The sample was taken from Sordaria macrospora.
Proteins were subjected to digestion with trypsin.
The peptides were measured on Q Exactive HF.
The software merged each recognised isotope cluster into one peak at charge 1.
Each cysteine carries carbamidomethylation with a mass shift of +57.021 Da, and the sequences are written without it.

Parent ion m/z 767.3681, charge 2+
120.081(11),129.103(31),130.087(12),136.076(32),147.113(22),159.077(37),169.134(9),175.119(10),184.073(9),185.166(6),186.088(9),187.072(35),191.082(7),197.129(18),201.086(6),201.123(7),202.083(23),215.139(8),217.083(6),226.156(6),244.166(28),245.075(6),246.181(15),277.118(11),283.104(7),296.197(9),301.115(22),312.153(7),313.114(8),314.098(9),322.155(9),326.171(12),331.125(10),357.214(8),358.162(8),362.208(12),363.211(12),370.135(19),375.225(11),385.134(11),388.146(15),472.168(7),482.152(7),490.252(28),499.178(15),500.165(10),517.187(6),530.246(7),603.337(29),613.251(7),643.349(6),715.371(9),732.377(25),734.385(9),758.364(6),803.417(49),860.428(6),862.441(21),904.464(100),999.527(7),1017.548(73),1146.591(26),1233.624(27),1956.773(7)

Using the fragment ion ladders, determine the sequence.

With a charge of 2+, the precursor at m/z 767.3681 amounts to 1532.722 Da as a neutral molecule.

y ions, from the C-terminus, starting at water plus a proton (19.018):
y1 147.113: +128.095 = K
y2 246.181: +99.068 = V
y3 375.225: +129.044 = E
y4 490.252: +115.027 = D
y5 603.337: +113.085 = L/I
y6 732.377: +129.040 = E
y7 803.417: +71.040 = A
y8 904.464: +101.047 = T
y9 1017.548: +113.084 = L/I
y10 1146.591: +129.043 = E
y11 1233.624: +87.033 = S
What is left from the last y ion to MH+: 300.10 = maybe H + Y, or N + W; order not shown

From a start of one proton (1.007), the b ions read from the N-terminal end:
b 187.072: +186.065 = maybe W, or A + D, or E + G; order not shown
b 301.115: +114.043 = N
b 388.146: +87.031 = S
b 517.187: +129.041 = E

Reading, N- to C-terminus: [gap 186.065]NSELTAELDEVK (unresolved stretches are given as masses). Any L could be I.

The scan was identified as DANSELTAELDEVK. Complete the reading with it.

DA accounts for the 186.065 gap (calc. 186.064).
The peptide's calculated mass is 1532.721 Da.

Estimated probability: 99%
Interpreted peaks:
y1: 147.113
y2: 246.181
y3: 375.225
y4: 490.252
y5: 603.337
y6: 732.377
y7: 803.417
y8: 904.464
y9: 1017.548
y10: 1146.591
y11: 1233.624
b2: 187.072
b3: 301.115
b4: 388.146
b5: 517.187
y1-H2O: 129.103
y1-NH3: 130.087
y3-H2O: 357.214
b3-H2O: 283.104
b4-H2O: 370.135
b5-H2O: 499.178
b5-NH3: 500.165
b6-NH3: 613.251
a2: 159.077
parent-H2O(2+): 758.364
internal NS-H2O: 184.073
internal AN: 186.088
internal LT-H2O: 197.129
internal AE: 201.086
internal NS: 202.083
internal LT: 215.139
internal SE: 217.083
internal DE: 245.075
internal NSE-H2O: 313.114
internal NSE: 331.125
internal ELD: 358.162